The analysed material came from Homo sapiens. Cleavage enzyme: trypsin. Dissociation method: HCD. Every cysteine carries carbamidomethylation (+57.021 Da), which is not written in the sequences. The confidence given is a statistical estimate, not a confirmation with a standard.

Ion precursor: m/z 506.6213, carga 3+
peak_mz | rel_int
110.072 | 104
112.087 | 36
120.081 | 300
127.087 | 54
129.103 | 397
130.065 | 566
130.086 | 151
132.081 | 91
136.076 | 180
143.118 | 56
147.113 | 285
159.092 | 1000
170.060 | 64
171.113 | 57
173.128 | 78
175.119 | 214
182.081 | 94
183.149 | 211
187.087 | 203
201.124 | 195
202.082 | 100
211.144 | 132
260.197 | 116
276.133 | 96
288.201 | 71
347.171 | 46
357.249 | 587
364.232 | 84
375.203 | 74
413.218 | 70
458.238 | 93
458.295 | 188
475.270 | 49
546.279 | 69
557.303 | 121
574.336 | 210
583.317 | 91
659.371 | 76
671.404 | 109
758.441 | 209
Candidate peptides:
* KAFQVWSNVTPLK | 99%
Modified residues: none; Calculated monoisotopic mass: 1516.8402 Da; From protein: Macrophage metalloelastase (MMP12, P39900); Residues: 136-148; Protein's organism: Homo sapiens; Order not fixed by the main ion series: K1-Q4, N8-V9
Assigned peaks: 120.081 Imm-F | 129.103 y1-H2O | 130.086 y1-NH3 | 147.113 y1 | 159.092 Imm-W | 173.128 int(VT-CO) | 183.149 int(PL-CO) | 201.124 int(VT) | 202.082 int(SN) | 211.144 int(PL) | 260.197 y2 | 276.133 int(FQ) | 347.171 int(AFQ) | 357.249 y3 | 375.203 int(FQV) | 458.238 b4-NH3 | 458.295 y4 | 475.270 b4 | 557.303 b5-NH3 | 574.336 b5 | 671.404 y6 | 758.441 y7